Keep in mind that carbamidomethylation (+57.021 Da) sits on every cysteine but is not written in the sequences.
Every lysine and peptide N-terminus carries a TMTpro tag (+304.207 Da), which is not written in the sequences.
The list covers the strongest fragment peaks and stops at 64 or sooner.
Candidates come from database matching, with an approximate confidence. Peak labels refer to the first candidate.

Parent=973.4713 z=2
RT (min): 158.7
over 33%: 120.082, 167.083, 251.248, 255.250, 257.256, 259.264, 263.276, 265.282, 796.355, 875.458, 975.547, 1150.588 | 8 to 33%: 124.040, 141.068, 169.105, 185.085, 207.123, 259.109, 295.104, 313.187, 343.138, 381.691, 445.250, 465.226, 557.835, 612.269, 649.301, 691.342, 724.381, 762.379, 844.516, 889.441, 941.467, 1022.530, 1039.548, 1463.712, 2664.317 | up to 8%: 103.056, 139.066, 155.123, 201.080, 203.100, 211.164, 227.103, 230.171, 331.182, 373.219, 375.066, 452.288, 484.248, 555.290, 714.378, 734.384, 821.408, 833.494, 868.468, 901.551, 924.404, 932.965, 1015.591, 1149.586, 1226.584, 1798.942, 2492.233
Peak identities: 612.269 [y(5)], 796.355 [y(7)], 924.404 [y(8)], 691.342 [b(3)], 762.379 [b(4)], 875.458 [b(5)], 1022.530 [b(6)], 1150.588 [b(7)], 734.384 [a(4)], 941.467 [precursor-CH4SO++], 649.301 [internal PSFLGM[Oxidation]], 120.082 [imm F]
Potential peptides: {"CPEALFQPSFLGM[Oxidation]E": 0.75}
Observed mass: 1944.928 Da

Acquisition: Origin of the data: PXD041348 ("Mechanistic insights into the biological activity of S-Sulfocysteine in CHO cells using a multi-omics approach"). Derived from Cricetulus griseus. Recorded for this sample: run type: fraction series; strain: CHO-K1 GS; material: cells; extract: tryptic peptides, high pH reversed-phase fraction; fraction: fraction 3. Proteins were proteolysed with trypsin. MS used: timsTOF Pro.